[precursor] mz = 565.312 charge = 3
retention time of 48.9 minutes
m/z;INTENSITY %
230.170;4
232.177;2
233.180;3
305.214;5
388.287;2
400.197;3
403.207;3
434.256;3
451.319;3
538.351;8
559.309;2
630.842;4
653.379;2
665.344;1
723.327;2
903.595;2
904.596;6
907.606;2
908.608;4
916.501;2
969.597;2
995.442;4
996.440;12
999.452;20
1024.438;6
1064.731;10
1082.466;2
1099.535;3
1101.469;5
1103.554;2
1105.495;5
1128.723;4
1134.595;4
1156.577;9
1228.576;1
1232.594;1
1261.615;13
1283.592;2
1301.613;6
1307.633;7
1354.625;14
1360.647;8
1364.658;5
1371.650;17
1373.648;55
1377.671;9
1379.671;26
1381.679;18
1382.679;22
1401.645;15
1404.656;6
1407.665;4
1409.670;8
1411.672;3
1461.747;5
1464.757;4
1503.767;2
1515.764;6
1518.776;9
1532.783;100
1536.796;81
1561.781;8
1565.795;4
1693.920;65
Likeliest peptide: not identified
Observed mass: 1692.914 Da

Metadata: The biological source of the sample is Rattus norvegicus. Recorded for this sample: material: hippocampus; time: aged (70 weeks old at start); tmt mix: ethanol gavage and water gavage rats; fraction: 21. Protease used: trypsin. Instrument: Q Exactive HF.